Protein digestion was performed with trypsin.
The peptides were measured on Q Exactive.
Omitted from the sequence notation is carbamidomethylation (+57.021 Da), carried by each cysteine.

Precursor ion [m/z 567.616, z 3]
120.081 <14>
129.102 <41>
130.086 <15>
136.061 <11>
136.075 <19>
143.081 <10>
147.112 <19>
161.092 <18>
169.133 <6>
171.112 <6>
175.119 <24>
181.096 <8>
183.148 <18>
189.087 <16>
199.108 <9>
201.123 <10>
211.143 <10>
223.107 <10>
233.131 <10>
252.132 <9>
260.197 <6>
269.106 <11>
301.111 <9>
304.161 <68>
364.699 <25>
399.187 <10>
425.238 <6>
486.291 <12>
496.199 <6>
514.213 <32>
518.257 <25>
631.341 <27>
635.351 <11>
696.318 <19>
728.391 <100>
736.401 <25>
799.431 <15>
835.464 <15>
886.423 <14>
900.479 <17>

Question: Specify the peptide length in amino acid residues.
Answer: Residues: 16.

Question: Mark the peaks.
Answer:
175.12,y1 +R
304.16,y2 +E
518.26,y4 +VD
631.34,y5 +L
728.39,y6 +P
364.70,y6^2+
799.43,y7 +A
900.48,y8 +T
189.09,b2 +ST
161.09,a2
171.11,int. TP-28
181.10,int. TP-18
183.15,int. PL-28
199.11,int. TP
201.12,int. VT
211.14,int. PL
399.19,int. PTAE
425.24,int. PLVD
514.21,int. PTAED

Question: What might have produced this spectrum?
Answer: STPTAEDVTAPLVDER (confidence 0.99)

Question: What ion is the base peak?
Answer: Peak at m/z 728.391, assigned y6: the last 6 residues (PLVDER), charge 1+.

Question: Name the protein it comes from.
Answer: Microtubule-associated protein tau (MAPT, P57786, Macaca mulatta), residues 68 to 83; number of other genes with the same peptide: 1.

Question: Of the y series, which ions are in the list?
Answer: y1, y2, y4, y5, y6, y7 and y8.